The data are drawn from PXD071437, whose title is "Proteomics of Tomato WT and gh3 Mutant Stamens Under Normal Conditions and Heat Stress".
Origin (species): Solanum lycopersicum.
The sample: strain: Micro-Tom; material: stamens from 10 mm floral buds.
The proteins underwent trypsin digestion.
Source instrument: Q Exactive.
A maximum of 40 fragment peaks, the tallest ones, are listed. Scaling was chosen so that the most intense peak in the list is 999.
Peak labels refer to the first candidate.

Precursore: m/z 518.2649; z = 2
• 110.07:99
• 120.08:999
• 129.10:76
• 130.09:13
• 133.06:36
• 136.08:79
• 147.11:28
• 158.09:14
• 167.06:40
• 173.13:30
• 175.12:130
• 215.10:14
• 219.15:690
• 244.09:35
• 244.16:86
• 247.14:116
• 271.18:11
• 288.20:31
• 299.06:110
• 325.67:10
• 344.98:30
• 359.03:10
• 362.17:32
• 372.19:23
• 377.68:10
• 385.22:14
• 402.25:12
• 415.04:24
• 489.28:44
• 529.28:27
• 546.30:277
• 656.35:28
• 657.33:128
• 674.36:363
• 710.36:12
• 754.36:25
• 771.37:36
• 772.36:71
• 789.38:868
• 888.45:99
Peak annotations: 120.08 is imm. F, 789.38 is y7, 219.15 is a2, 674.36 is y6, 546.30 is y5, 175.12 is y1, 657.33 is y6-NH3, 247.14 is b2, 888.45 is y8, 772.36 is y7-NH3, 489.28 is y4, 771.37 is y7-H2O, 244.09 is internal DQ, 362.17 is b3, 288.20 is y2, 656.35 is y6-H2O, 529.28 is y5-NH3, 372.19 is internal GSNL, 385.22 is y3-NH3, 158.09 is y1-NH3, 215.10 is internal VD, 402.25 is y3, 271.18 is y2-NH3
Interpretation: FVDQGSNLR, probability 99%
Modified residues: none | Chemical formula: C44H70N14O15 | Theoretical neutral mass: 1034.5145 Da | Intensity explained: 85% | Protein match: Signal peptidase complex subunit 3 (LOC101260768, A0A3Q7EN28) | Position in protein: 123-131 | Residues whose order the peaks leave open: none